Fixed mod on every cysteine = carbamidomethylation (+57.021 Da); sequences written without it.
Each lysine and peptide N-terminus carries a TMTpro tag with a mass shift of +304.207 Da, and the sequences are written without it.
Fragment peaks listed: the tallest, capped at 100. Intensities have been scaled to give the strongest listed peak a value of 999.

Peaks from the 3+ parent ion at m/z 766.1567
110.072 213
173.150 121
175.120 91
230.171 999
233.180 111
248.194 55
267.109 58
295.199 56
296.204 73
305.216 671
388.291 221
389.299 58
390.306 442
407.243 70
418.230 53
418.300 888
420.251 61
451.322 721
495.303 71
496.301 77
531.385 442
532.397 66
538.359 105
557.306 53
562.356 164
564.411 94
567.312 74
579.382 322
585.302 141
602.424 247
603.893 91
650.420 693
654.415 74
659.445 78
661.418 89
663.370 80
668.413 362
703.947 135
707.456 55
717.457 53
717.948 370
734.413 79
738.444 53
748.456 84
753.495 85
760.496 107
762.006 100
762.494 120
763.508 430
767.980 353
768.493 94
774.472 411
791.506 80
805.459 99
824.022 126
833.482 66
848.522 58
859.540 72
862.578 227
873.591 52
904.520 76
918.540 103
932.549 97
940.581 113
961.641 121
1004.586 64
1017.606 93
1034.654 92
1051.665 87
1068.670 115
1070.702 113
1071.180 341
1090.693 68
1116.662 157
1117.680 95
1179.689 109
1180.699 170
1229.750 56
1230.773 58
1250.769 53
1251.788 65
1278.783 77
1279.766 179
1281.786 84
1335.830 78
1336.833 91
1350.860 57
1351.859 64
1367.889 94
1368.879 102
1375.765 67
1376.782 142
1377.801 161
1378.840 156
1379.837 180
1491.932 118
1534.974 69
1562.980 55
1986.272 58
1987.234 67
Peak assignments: y1 +K at 451.322, y2 +Q at 579.382, y3 +A at 650.420, y4 +I at 763.508, y5 +V at 862.578, y6 +V at 961.641, y7 +E at 1090.693, y8²⁺ +K at 762.006, b1 +I at 418.300, b2 +I at 531.385, b3 +A at 602.424, b4 +G at 659.445, b5 +D at 774.472, b6²⁺ +K at 603.893, b7 +E at 1335.830, b7²⁺ at 668.413, b8²⁺ +V at 717.948, b10²⁺ +VI at 824.022, b11²⁺ +A at 859.540, y2-NH3 at 562.356, a1 at 390.306, internal KEVV at 760.496, tag ion at 305.216, b7 13C at 1336.833
Interpretation: IIAGDKEVVIAQK
Chance of being right: 0.99
Precursor error: +5.9 ppm | Matched intensity: 47% | Backbone bonds with an ion: 12 of 12 | Protein: Protein transport protein Sec31A (Sec31a, Q3UPL0) | Residues: 106-118 | Organism: Mus musculus | Order not shown by the fragments: none

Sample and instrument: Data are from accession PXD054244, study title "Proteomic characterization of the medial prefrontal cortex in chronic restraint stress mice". Species of origin: Mus musculus. Sample details: material: medial prefrontal cortex. Digestion: trypsin. Recorded on Orbitrap Fusion Lumos.